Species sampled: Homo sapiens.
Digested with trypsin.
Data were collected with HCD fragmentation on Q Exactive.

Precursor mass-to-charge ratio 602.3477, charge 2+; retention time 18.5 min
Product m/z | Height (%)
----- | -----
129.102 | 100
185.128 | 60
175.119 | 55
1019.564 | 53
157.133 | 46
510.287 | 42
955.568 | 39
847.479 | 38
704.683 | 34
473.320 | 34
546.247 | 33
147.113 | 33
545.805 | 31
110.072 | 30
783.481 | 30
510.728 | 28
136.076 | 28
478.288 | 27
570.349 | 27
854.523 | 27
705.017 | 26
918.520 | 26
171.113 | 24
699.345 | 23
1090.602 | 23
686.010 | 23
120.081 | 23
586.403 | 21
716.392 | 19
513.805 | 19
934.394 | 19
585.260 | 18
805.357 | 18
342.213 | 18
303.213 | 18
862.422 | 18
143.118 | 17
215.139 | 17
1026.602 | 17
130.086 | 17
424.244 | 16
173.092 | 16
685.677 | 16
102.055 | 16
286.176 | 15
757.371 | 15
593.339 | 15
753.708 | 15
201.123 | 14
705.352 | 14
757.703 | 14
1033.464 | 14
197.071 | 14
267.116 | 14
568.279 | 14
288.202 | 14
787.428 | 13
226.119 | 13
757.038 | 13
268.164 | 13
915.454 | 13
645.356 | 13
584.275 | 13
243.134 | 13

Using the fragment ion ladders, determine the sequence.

In neutral form, the 2+ precursor at m/z 602.3477 has a mass of 1202.681 Da.

y series, C-terminal residue first, counted from water plus a proton (19.018):
y1 147.113: +128.095 = K
y2 303.213: +156.100 = R
y4 473.320: +170.107 = maybe A + V, or G + L/I; order not shown
y5 586.403: +113.083 = L/I
y7 847.479: +261.076 = maybe C(+57.02) + T, or M(+15.99) + N; order not shown
y8 918.520: +71.041 = A
y9 1019.564: +101.044 = T
y10 1090.602: +71.038 = A
Step from the final y ion to the whole peptide (MH+): 113.09 = L/I

The b ions, taken from the N-terminus, build up from a proton (1.007):
b2 185.128: +184.121 = maybe A + L/I; order not shown
b3 286.176: +101.048 = T

These singly charged ions give only part of the sequence: LATA(261.076 Da)L(170.107 Da)RK. Leu and Ile weigh the same, so both are written L.

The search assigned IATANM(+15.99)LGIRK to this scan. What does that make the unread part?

Gap 261.076 -> NM(+15.99) (261.078)
Gap 170.107 -> GI (170.106)
The whole peptide comes to 1202.681 Da, against 1202.681 measured.

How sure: very strong
Peak annotations: 129.102 y1-H2O, 185.128 b2, 1019.564 y9, 157.133 a2, 510.287 y9++, 955.568 y9-CH4SO, 847.479 y7, 473.320 y4, 147.113 y1, 545.805 y10++, 783.481 y7-CH4SO, 478.288 y9-CH4SO++, 570.349 precursor-CH4SO++, 854.523 y8-CH4SO, 918.520 y8, 1090.602 y10, 586.403 y5, 513.805 y10-CH4SO++, 303.213 y2, 1026.602 y10-CH4SO, 130.086 y1-NH3, 424.244 y7++, 286.176 b3, 593.339 precursor-H2O++, 268.164 b3-H2O